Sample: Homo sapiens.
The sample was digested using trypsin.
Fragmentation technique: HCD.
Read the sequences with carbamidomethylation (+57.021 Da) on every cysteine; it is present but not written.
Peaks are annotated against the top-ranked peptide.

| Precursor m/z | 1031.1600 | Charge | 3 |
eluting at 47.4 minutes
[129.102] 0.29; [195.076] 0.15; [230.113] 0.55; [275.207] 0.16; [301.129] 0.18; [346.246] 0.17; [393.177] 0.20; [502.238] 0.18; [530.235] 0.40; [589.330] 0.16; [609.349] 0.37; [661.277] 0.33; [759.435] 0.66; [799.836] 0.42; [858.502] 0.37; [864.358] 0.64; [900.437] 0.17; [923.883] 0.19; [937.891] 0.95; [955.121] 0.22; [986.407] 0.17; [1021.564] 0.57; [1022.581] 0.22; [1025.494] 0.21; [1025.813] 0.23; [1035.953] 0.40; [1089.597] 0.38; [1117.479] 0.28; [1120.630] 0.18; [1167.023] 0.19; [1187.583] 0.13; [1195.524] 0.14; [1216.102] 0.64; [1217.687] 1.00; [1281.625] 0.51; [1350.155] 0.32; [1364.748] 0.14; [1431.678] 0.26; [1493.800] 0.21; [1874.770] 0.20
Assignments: 275.207 y2, 346.246 y3, 589.330 y5, 759.435 y7, 858.502 y8, 1021.564 y9, 1120.630 y10, 1217.687 y11, 609.349 y11^2+, 1364.748 y12, 1493.800 y13, 1187.583 y20^2+, 1216.102 y21^2+, 1281.625 y22^2+, 1350.155 y23^2+, 900.437 y23^3+, 1431.678 y24^2+, 230.113 b2, 393.177 b3, 530.235 b4, 661.277 b5, 799.836 b13^2+, 864.358 b14^2+, 1874.770 b15, 937.891 b15^2+, 1035.953 b17^2+, 1117.479 b18^2+, 1167.023 b19^2+, 1195.524 b20^2+, 129.102 y1-H2O, 502.238 a4, 301.129 internal YH
Sequence: TQYHMGYFRDSPDEFPVYVGINEAKK, 99%
Mods: none | Theoretical neutral mass: 3090.4546 Da | Error: +1.2 ppm | Bonds covered: 16 of 25 | Organism: Homo sapiens | Neutral mass: 3090.458 Da | Order taken from the database: T1-Q2, Y7-D13, N22-E23